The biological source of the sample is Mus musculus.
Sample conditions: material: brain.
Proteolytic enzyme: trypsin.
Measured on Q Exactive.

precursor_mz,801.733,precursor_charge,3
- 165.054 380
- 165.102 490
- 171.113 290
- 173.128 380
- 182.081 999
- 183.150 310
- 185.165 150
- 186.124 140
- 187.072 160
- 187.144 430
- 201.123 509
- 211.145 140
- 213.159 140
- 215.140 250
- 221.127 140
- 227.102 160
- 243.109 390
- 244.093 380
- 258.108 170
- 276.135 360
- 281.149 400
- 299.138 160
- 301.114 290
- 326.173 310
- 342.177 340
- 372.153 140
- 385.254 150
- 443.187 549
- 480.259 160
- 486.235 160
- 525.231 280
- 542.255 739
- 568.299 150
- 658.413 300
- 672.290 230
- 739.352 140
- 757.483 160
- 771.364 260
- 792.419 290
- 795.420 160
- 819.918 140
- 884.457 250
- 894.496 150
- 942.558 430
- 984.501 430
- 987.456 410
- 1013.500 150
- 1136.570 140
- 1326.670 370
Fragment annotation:
m/z 182.081: y1 +Y
m/z 281.149: y2 +V
m/z 244.093: b2 +DQ
m/z 301.114: b3 +G
m/z 372.153: b4 +A
m/z 443.187: b5 +A
m/z 542.255: b6 +V
m/z 987.456: b10
m/z 525.231: b6-NH3
m/z 243.109: internal GGQ
m/z 326.173: internal PEV
m/z 342.177: internal VGGQ
m/z 568.299: internal PEVIE
Rank 1: DQGAAVPNSFPEVIELNVGGQVY
Certainty: 0.90
Calculated monoisotopic mass: 2402.1754 Da | Bond coverage: 8 of 22 | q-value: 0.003 | From protein: BTB/POZ domain-containing protein KCTD16 (Kctd16, Q5DTY9) | Position in protein: 14-36 | Organism: Mus musculus | Measured neutral mass: 2402.177 Da | Specificity: one end was not made by the enzyme | Order taken from the database: D1-Q2, P7-F10, P11-Q21